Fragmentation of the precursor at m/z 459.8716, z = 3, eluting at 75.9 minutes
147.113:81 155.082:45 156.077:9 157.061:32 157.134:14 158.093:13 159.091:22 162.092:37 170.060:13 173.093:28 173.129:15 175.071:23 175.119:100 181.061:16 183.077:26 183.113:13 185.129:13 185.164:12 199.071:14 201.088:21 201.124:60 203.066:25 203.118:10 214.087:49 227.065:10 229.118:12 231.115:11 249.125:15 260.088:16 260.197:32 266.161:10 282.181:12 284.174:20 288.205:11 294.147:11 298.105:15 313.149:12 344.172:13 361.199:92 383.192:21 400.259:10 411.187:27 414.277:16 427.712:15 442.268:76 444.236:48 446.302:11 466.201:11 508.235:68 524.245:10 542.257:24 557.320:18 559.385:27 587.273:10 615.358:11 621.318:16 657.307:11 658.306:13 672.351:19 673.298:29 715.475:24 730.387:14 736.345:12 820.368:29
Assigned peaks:
y1 +K 147.113
y2 +H 284.174
y4 +EE 542.257
y5 +M 673.298
y6 +F 820.368
y2-18 266.161
y4-18 524.245
y7-18^2 466.201
b2-18 227.065
b4-18 411.187
Best candidate: EDLAEFMEEHK (high)
Mods: none
Intensity explained: 16%
Bond coverage: 5 of 10
Precursor neutral mass: 1376.593 Da
Residues whose order the peaks leave open: E1-E5

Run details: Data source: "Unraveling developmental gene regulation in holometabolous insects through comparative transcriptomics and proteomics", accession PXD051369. The sample was sourced from Bombyx mori. Sample details: material: whole animal; time: pupa, day 3 post-pupation; stage: pupa. Proteins were subjected to digestion with trypsin. Tandem mass spectra were obtained on Orbitrap Exploris 480 by means of HCD fragmentation.